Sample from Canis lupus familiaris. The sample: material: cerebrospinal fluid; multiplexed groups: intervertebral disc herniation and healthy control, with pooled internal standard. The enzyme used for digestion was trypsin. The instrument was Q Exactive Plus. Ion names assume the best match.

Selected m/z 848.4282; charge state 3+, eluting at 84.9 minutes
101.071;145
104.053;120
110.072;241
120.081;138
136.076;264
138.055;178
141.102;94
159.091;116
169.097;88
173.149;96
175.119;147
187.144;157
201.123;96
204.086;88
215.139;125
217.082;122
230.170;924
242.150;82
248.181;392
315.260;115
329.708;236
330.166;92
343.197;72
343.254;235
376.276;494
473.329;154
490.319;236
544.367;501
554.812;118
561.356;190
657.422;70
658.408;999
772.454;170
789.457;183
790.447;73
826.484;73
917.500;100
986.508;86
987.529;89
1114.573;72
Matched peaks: 376.276 (y1 +K(tmt)), 490.319 (y2 +N), 561.356 (y3 +A), 658.408 (y4 +P), 329.708 (y4++), 917.500 (y6 +QM), 217.082 (b2 +TD), 330.166 (b3 +L), 343.197 (internal TIQ), 101.071 (imm(Q)), 104.053 (imm(M)), 136.076 (imm(Y)), 230.170 (intact tag)
Possible peptides:
  TDLTSANQYMSTVTIQMPANK(tmt) | 90%
Modified residues: a TMT 6/10/11-plex tag on K21
Elemental formula: C105[13C]4H180N27[15N]O37S2
Backbone bonds with an ion: 7 of 20
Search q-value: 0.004
Stretches of unproven order: T1-D2, T4-I15, Q16-M17